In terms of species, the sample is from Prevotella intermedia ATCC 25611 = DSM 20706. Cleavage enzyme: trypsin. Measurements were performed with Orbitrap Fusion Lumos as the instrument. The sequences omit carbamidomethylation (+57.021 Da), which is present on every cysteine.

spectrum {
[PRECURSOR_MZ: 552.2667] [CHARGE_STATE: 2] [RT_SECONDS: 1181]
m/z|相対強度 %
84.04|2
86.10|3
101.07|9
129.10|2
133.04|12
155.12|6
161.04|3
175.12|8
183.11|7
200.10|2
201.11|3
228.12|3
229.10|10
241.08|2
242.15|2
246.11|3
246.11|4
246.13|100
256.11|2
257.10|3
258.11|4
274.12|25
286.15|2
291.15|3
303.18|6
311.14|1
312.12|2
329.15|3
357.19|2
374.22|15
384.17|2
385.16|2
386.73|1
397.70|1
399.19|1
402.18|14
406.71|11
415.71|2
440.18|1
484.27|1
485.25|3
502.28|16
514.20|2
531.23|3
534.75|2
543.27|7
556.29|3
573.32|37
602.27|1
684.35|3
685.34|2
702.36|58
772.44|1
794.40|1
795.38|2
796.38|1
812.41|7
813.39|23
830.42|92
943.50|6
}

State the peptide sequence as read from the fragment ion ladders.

At charge 2+, a precursor m/z of 552.2667 gives a neutral mass of 1102.519 Da.

y ladder from the C-terminus, baseline water + proton = 19.018:
y1 175.12: +156.10 = R
y2 303.18: +128.06 = Q
y3 374.22: +71.04 = A
y4 502.28: +128.06 = Q
y5 573.32: +71.04 = A
y6 702.36: +129.04 = E
y7 830.42: +128.06 = Q
y8 943.50: +113.08 = L/I
Last y ion to whole peptide (MH+): 160.03 = C(+57.02)

Take a proton (1.007) as the start and read the b series from the N-terminus:
b2 274.12: +273.11 = possibly C(+57.02) + L/I, or S + W
b3 402.18: +128.06 = Q
b4 531.23: +129.05 = E
b5 602.27: +71.04 = A

Assigned peptide CLQEAQAQR, theoretical mass 1102.519 Da. Telling L from I takes more than these masses.

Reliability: high
Assigned peaks:
mz,ion
175.12,y(1)
303.18,y(2)
374.22,y(3)
502.28,y(4)
573.32,y(5)
702.36,y(6)
830.42,y(7)
415.71,y(7)^2+
943.50,y(8)
274.12,b(2)
402.18,b(3)
531.23,b(4)
602.27,b(5)
286.15,y(2)-NH3
357.19,y(3)-NH3
484.27,y(4)-H2O
485.25,y(4)-NH3
556.29,y(5)-NH3
684.35,y(6)-H2O
685.34,y(6)-NH3
812.41,y(7)-H2O
813.39,y(7)-NH3
406.71,y(7)-H2O^2+
256.11,b(2)-H2O
384.17,b(3)-H2O
385.16,b(3)-NH3
514.20,b(4)-NH3
133.04,a(1)
246.13,a(2)
543.27,precursor-H2O^2+
200.10,internal AQ
242.15,internal LQ
258.11,internal QE
311.14,internal QEA-H2O
329.15,internal QEA
84.04,immonium E-H2O
86.10,immonium L/I
101.07,immonium Q